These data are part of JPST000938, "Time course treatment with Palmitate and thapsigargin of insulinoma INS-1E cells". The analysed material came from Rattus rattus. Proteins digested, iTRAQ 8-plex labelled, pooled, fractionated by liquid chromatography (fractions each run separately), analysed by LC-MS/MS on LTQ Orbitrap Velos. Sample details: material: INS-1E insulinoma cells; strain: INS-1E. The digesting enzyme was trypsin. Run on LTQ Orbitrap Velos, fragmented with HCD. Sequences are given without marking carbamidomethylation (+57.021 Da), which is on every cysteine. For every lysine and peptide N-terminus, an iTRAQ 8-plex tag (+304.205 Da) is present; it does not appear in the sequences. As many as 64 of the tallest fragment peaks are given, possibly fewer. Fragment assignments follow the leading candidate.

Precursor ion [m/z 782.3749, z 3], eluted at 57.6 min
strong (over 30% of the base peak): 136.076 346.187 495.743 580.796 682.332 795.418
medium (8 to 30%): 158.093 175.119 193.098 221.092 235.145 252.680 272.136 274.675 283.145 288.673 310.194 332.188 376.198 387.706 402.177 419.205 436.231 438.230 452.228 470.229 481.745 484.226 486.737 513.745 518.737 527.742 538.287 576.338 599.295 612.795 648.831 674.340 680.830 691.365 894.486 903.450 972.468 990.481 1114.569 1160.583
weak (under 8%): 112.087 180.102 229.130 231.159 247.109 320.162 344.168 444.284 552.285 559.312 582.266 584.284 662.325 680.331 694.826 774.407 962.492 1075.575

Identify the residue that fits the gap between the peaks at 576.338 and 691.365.
A residue mass of 115.027, that of aspartate (D), matches the observed gap of 115.027.

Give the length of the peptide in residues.
A total of 16 residues.

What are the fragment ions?
175.12: y(1) +R, 436.23: y(3) +FN, 599.30: y(4) +Y, 231.16: b(1)^2 +R, 576.34: b(2) +D, 288.67: b(2)^2, 691.37: b(3) +D, 346.19: b(3)^2, 484.23: b(5)^2 +M[+15.9949]E, 527.74: b(6)^2 +S, 584.28: b(7)^2 +L, 612.80: b(8)^2 +G, 158.09: y(1)-NH3, 272.14: y(2)-NH3, 419.21: y(3)-NH3, 582.27: y(4)-NH3, 682.33: y(5)-CH4SO, 795.42: y(6)-CH4SO, 894.49: y(7)-CH4SO, 1114.57: y(9)-CH4SO, 680.83: y(11)-H2O^2, 559.31: b(2)-NH3, 674.34: b(3)-NH3, 774.41: b(4)-CH4SO, 903.45: b(5)-CH4SO, 990.48: b(6)-CH4SO, 518.74: b(6)-H2O^2, 1160.58: b(8)-CH4SO, 193.10: GY-CO internal, 221.09: GY internal, 320.16: GYV internal, 112.09: immonium R-NH3, 136.08: immonium Y

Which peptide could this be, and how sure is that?
RDDM[+15.9949]ESLGYVLM[+15.9949]YFNR
Assignment confidence: 0.99
Alternative assignments: none in contention

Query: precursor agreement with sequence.
m/z (calc) = 782.3784; error = -4.5 ppm.

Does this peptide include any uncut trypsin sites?
The peptide has 1, after R1.

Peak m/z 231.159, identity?
You are looking at b(1)^2 at m/z 231.159, which corresponds to the first residue (R), charge 2+.

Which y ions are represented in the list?
y1, y3 and y4.